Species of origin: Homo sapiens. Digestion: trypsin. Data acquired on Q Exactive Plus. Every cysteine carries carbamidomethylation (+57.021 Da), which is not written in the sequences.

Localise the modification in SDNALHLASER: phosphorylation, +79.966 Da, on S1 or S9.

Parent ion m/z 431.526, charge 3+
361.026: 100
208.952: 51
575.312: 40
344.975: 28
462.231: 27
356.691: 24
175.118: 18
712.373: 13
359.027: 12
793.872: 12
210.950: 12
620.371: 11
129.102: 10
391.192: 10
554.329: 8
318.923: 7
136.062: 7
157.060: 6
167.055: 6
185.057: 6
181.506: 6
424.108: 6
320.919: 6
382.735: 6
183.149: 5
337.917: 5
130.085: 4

The residue carrying it is S1: S[Phospho]DNALHLASER. y6++ at 356.691, y4 at 462.231 and y5 at 575.312: consistent with S1, not with S9.

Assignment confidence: almost certain, 99%
Assignments:
575.312  y5
462.231  y4
356.691  y6++
175.118  y1
712.373  y6
391.192  y3
185.057  b2-H3PO4